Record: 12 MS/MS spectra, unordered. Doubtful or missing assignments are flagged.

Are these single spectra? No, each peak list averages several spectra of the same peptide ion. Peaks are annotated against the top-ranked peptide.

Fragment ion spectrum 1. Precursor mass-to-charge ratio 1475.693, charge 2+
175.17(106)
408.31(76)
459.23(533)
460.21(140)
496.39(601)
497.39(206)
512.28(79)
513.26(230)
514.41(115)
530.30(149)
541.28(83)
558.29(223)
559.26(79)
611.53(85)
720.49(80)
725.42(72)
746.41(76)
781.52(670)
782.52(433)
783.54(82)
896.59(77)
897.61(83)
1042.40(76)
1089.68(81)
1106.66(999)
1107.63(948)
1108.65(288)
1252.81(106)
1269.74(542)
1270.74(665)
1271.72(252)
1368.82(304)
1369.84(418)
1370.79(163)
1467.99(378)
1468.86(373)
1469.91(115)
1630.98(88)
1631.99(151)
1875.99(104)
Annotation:
  175.17 y(1)
  496.39 y(4)
  611.53 y(5)
  781.52 y(7)
  896.59 y(8)
  1106.66 y(10)
  1269.74 y(11)
  1368.82 y(12)
  1467.99 y(13)
  1630.98 y(14)
  1089.68 y(10)-NH3
  1252.81 y(11)-NH3
  459.23 b(5)-NH3
  558.29 b(6)-NH3
  460.21 b(5)-NH3 iso1
  497.39 y(4) iso1
  559.26 b(6)-NH3 iso1
  782.52 y(7) iso1
  1468.86 y(13) iso1
Peptide call: C[Carbamidomethyl]GSNGVGQSDGGPFYVVYPLDGLDHIAR (very likely)
Formula: C129H192N36O42S
Cleavages seen: 10 of 27

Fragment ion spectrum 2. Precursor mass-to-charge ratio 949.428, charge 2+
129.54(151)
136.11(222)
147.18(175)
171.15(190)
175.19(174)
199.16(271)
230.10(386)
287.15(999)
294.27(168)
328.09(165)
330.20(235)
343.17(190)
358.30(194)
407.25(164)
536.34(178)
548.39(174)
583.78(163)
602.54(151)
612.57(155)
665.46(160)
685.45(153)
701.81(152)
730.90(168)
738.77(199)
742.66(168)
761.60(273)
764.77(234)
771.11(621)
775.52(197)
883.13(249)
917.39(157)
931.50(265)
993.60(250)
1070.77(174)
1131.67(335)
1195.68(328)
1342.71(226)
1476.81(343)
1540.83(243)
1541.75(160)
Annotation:
  147.18 y(1)
  294.27 y(2)
  407.25 y(3)
  536.34 y(4)
  665.46 y(5)
  993.60 y(8)
  1195.68 y(10)
  1342.71 y(11)
  1540.83 y(13)
  771.11 y(13)++
  230.10 b(2)
  287.15 b(3)
  358.30 b(4)
  883.13 y(16)-H2O++
  685.45 b(7)-H2O
  330.20 a(4)
  1541.75 y(13) iso1
Peptide call: DNGAPTFSDQTVEEIM[Oxidation]K (near certain)
Formula: C79H124N20O32S
Cleavages seen: 11 of 16

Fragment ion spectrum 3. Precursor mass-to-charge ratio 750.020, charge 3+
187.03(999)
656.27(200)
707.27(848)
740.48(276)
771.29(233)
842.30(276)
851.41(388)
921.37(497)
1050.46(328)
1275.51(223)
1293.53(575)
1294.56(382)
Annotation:
  707.27 y(6)
  921.37 y(8)
  1050.46 y(9)
  1293.53 y(12)
  187.03 b(2)
  771.29 b(8)
  842.30 b(9)
  1275.51 y(12)-H2O
  656.27 b(14)-NH3++
  1294.56 y(12) iso1
Peptide call: DAVGDDVVALGGEETLEESTNK (very likely)
Formula: C92H150N24O41
Cleavages seen: 7 of 21

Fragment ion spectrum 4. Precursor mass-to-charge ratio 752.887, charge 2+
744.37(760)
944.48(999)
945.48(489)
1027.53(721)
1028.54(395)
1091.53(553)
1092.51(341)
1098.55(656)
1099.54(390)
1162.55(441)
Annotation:
  744.37 y(6)
  944.48 y(8)
  1091.53 y(9)
  1162.55 y(10)
  945.48 y(8) iso1
  1092.51 y(9) iso1
Peptide call: DNLAM[Oxidation]TVDELVLR (very likely)
Formula: C63H109N17O23S
Cleavages seen: 4 of 12

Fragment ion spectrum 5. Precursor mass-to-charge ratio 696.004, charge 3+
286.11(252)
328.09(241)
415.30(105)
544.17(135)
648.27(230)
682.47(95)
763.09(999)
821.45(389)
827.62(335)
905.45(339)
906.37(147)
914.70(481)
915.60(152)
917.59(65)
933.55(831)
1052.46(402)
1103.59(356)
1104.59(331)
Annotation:
  933.55 y(7)
  1103.59 y(9)
  763.09 y(12)++
  827.62 y(13)++
  914.70 y(15)++
  286.11 y(2)-NH3
  328.09 b(3)-H2O
  415.30 b(4)-H2O
  544.17 b(5)-H2O
Peptide call: EESSEYEEGIILQEFRK (very likely)
Formula: C91H140N22O34
Cleavages seen: 5 of 16

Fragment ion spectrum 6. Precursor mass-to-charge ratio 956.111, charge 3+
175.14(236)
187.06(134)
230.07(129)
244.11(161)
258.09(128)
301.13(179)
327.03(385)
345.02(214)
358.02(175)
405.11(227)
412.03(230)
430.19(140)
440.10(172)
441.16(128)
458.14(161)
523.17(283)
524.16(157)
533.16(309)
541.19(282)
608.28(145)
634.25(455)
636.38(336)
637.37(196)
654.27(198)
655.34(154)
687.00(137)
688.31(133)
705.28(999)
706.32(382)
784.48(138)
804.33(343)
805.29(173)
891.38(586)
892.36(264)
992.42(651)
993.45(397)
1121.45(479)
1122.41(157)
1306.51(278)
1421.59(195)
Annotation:
  175.14 y(1)
  405.11 y(3)
  533.16 y(4)
  634.25 y(5)
  705.28 y(6)
  804.33 y(7)
  891.38 y(8)
  992.42 y(9)
  1121.45 y(10)
  1306.51 y(12)
  1421.59 y(13)
  244.11 b(2)
  345.02 b(3)
  458.14 b(4)
  688.31 y(6)-NH3
  327.03 b(3)-H2O
  440.10 b(4)-H2O
  541.19 b(5)-H2O
  654.27 b(6)-H2O
  430.19 a(4)
  706.32 y(6) iso1
  805.29 y(7) iso1
  892.36 y(8) iso1
  993.45 y(9) iso1
  1122.41 y(10) iso1
Peptide call: ENTLTIDN[Deamidated]QVSTQDGQETSVATQTER (toss-up); ENTLTIDNQVSTQ[Deamidated]DGQETSVATQTER (long shot); ENTLTIDNQ[Deamidated]VSTQDGQETSVATQTER (long shot)
The peaks do not settle the modification site.

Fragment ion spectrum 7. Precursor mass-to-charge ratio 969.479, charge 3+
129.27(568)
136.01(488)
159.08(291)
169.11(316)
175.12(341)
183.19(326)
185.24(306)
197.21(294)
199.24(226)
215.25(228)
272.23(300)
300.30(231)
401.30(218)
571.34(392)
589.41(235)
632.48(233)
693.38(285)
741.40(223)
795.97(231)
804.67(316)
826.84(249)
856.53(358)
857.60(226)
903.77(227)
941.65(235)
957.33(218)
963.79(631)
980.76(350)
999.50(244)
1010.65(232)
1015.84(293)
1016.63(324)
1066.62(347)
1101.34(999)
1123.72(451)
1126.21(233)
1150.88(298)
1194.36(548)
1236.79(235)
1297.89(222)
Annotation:
  175.12 y(1)
  693.38 y(5)
  856.53 y(6)
  1066.62 y(8)
  1123.72 y(9)
  1236.79 y(10)
  980.76 y(16)++
  1015.84 y(17)++
  1101.34 y(19)++
  1150.88 y(20)++
  1194.36 y(21)++
  589.41 b(5)-H2O
  826.84 b(15)-H2O++
  963.79 parent-H2O+++
  136.01 imm. Y
  159.08 imm. W
  857.60 y(6) iso1
Peptide call: EYLNSVGLAHREEGDLGPIYGFQWR (very likely)
Formula: C132H192N36O39
Cleavages seen: 11 of 24

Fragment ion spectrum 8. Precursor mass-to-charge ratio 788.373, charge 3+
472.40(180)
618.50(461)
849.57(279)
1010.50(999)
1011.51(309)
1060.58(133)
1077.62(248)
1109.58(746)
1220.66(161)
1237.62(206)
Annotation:
  618.50 y(5)
  849.57 y(7)
  1077.62 y(9)
  1237.62 y(10)
  1060.58 y(9)-NH3
  1220.66 y(10)-NH3
  1010.50 b(9)-NH3
  1011.51 b(9)-NH3 iso1
Peptide call: C[Carbamidomethyl]PAELRQDGVC[Carbamidomethyl]NNAC[Carbamidomethyl]PVFKK (toss-up)

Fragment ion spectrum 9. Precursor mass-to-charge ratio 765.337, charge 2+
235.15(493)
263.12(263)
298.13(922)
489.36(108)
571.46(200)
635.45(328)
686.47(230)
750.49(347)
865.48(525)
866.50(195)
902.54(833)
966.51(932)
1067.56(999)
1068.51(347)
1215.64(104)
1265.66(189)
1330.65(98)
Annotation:
  635.45 y(5)
  750.49 y(6)
  865.48 y(7)
  966.51 y(8)
  1067.56 y(9)
  298.13 b(3)-H2O
  866.50 y(7) iso1
  1068.51 y(9) iso1
Peptide call: EADFTTDDM[Oxidation]ILDK (very likely)
Formula: C64H100N14O27S
Cleavages seen: 5 of 12

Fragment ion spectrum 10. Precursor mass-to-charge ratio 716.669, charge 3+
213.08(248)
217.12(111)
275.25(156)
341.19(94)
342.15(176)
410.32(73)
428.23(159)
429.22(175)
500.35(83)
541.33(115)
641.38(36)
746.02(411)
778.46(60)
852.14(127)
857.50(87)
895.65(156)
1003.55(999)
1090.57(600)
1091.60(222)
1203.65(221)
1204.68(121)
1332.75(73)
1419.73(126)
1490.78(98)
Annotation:
  275.25 y(2)
  1003.55 y(9)
  1090.57 y(10)
  1203.65 y(11)
  1332.75 y(12)
  1419.73 y(13)
  1490.78 y(14)
  746.02 y(14)++
  852.14 y(16)++
  895.65 y(17)++
  213.08 b(2)-NH3
  341.19 b(3)-H2O
  342.15 b(3)-NH3
  428.23 b(4)-H2O
  541.33 b(5)-H2O
  641.38 b(6)-NH3
  429.22 b(4)-NH3 or y(4)-H2O
  1091.60 y(10) iso1
  1204.68 y(11) iso1
Peptide call: DNESLVASELSPETNDGDKK (very likely)
Formula: C87H142N24O39
Cleavages seen: 9 of 19

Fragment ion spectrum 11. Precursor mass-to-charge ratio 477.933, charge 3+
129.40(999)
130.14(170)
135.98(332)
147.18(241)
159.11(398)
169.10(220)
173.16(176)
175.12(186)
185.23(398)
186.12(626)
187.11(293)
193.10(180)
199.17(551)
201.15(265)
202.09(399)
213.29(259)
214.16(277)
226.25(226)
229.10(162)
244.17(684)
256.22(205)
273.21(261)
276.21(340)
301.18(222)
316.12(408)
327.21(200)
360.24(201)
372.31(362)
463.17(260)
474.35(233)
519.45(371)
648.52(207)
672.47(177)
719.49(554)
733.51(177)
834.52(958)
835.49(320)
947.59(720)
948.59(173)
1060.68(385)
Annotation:
  147.18 y(1)
  244.17 y(2)
  519.45 y(4)
  648.52 y(5)
  719.49 y(6)
  360.24 y(6)++
  834.52 y(7)
  947.59 y(8)
  474.35 y(8)++
  1060.68 y(9)
  159.11 b(2)
  273.21 b(3)
  130.14 y(1)-NH3
  226.25 y(2)-H2O
  256.22 b(3)-NH3
  372.31 y(3) or b(4)
  835.49 y(7) iso1
  948.59 y(8) iso1
Peptide call: ASNVLLDAEFKPK (near certain)
Formula: C65H106N16O20
Cleavages seen: 10 of 12

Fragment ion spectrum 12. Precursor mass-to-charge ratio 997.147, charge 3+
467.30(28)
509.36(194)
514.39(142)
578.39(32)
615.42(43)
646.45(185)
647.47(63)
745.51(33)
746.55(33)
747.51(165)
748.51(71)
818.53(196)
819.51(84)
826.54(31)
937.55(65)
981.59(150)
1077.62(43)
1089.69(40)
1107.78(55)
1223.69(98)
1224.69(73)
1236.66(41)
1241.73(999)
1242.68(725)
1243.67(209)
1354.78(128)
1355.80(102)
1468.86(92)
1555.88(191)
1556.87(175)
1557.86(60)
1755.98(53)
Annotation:
  509.36 y(5)
  646.45 y(6)
  747.51 y(7)
  818.53 y(8)
  981.59 y(9)
  1241.73 y(11)
  1354.78 y(12)
  1468.86 y(13)
  1555.88 y(14)
  1755.98 y(16)
  1107.78 y(20)++
  514.39 b(4)
  1223.69 y(11)-H2O
  1077.62 b(18)-H2O++
  647.47 y(6) iso1
  819.51 y(8) iso1
  1242.68 y(11) iso1
  1355.80 y(12) iso1
  1556.87 y(14) iso1
Peptide call: EVWVFDIDETSLSNLPYYATHGFGTK (very likely)
Formula: C139H197N31O43
Cleavages seen: 12 of 25

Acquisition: The sample comes from Zea mays. How were the ions fragmented? By HCD. Fragment tolerance: 0.5 m/z.